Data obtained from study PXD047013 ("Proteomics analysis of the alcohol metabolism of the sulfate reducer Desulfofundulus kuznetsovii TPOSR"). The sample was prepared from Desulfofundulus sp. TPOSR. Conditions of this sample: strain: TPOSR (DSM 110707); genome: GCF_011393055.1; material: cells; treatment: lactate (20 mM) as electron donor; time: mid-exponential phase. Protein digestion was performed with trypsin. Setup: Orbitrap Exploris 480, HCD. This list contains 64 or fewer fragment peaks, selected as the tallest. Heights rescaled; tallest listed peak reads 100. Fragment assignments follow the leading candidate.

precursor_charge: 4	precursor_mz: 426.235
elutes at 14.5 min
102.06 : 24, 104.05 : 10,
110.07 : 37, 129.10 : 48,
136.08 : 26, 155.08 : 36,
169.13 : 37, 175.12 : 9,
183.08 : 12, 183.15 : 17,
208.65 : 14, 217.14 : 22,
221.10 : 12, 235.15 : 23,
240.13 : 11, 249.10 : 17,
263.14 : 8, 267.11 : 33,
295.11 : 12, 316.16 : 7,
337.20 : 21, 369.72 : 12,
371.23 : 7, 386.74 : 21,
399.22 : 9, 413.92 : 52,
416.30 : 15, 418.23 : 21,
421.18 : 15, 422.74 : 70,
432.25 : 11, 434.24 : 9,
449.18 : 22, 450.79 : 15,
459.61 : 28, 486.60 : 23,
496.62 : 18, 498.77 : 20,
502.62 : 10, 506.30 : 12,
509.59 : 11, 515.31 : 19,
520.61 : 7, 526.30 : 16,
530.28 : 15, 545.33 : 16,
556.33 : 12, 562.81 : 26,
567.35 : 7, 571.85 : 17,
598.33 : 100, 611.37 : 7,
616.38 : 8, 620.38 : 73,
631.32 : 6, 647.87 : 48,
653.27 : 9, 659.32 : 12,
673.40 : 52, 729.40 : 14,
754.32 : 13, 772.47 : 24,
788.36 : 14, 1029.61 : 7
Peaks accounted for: imm(E) = 102.06 | imm(M) = 104.05 | imm(Y) = 136.08 | y1 = 175.12 | a2 = 217.14 | y6^2 = 369.72 | y10^3 = 399.22 | y11^3 = 432.25 | y7^2 = 434.24 | y12^3 = 486.60 | y8^2 = 498.77 | y13^3 = 530.28 | y9^2 = 562.81 | y10^2 = 598.33 | y11^2 = 647.87 | y12^2 = 729.40
First choice: LMYVAKEEPNRPVR 99%
Modifications: none
Elemental formula: C75H124N22O21S
Calculated mass: 1700.9032 Da
Cleavages seen: 9 of 13
Protein match: Transcriptional regulator, IclR family (SAMN02745219_02379, A0A1M6INQ4)